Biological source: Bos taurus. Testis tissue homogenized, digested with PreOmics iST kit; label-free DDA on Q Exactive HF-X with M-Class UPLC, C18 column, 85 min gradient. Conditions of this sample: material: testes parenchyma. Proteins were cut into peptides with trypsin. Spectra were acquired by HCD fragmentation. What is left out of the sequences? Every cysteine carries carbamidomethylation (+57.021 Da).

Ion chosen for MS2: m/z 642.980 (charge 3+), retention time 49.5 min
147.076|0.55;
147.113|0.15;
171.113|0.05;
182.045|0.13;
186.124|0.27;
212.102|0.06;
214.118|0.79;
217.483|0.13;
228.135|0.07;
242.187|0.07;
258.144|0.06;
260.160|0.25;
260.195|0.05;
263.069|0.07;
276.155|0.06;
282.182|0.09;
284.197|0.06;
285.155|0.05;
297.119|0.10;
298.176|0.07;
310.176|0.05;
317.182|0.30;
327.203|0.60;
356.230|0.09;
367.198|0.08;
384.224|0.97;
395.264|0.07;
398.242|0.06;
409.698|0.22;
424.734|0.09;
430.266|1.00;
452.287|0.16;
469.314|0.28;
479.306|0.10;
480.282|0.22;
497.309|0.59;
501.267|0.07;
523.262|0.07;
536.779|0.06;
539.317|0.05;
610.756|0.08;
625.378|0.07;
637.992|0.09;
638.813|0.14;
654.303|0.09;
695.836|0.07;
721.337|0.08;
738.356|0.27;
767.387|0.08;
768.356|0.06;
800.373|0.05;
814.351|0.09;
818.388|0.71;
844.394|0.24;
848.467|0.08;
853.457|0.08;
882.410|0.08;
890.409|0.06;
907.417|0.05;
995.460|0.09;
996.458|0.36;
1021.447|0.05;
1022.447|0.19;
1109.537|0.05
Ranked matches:
* SQVHAMIDNIPNETETK 95%
Cleavages seen: 9 of 16
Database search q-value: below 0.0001
From protein: PWWP domain containing 3B (PWWP3B, E1BJ16)
Position in protein: 171-187
Assignments: 147.113 (y1+ +K), 721.337 (y6+), 818.388 (y7+ +P), 409.698 (y7++), 738.356 (y13++), 523.262 (b5+), 654.303 (b6+ +M), 767.387 (b7+ +I), 882.410 (b8+ +D), 996.458 (b9+ +N), 1109.537 (b10+ +I), 800.373 (y7-H2O+)